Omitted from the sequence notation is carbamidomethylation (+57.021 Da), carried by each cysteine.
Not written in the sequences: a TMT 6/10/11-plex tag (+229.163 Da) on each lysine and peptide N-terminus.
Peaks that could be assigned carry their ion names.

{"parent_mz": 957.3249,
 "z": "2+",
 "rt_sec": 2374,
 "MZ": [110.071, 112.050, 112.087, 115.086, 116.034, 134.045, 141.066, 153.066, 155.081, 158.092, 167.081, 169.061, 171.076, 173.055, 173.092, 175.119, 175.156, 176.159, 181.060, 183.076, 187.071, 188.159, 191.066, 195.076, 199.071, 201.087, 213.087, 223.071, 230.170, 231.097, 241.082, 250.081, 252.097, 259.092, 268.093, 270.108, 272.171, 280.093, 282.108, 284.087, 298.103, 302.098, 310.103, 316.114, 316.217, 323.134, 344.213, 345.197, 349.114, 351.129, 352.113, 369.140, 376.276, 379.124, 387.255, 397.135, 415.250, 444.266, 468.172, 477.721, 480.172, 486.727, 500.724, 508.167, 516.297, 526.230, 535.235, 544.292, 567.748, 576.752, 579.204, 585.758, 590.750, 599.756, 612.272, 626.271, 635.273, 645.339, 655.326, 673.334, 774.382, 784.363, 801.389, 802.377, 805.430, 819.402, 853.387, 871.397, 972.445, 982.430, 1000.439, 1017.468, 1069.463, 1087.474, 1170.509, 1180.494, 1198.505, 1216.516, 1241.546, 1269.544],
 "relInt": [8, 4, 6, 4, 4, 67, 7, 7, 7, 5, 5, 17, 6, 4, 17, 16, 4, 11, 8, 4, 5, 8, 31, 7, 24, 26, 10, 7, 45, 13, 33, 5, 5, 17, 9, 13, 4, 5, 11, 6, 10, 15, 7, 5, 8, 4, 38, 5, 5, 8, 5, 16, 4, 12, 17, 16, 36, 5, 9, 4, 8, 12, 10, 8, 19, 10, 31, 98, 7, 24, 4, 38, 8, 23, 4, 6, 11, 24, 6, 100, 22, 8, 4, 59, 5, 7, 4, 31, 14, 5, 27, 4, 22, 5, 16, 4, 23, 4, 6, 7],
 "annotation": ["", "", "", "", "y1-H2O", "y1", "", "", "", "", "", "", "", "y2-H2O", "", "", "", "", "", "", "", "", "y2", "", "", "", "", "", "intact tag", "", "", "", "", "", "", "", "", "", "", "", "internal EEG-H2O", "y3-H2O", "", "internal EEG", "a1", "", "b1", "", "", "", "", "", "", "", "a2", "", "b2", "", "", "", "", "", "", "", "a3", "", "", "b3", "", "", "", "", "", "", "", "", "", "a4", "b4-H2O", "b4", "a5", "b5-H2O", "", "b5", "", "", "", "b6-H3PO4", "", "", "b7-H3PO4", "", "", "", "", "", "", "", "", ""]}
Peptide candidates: {"NAEEES[Phospho]ES[Phospho]EAEEGD": "secure, 99%"}
Molecular formula: C65[13C]4H107N16[15N]O42P2
Monoisotopic mass: 1912.6339 Da
Precursor error: +0.7 ppm
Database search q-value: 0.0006
Protein's organism: Homo sapiens
Neutral mass: 1912.635 Da
Residues whose order the peaks leave open: S6-E12

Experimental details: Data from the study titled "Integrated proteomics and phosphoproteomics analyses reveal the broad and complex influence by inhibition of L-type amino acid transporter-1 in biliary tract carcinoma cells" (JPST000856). The sample under study is from Homo sapiens. Sample details: strain: KKU-100; material: biliary tract cancer cells; extract: IMAC phosphopeptide enrichment. Enzyme used for proteolysis: trypsin. Source instrument: Q Exactive.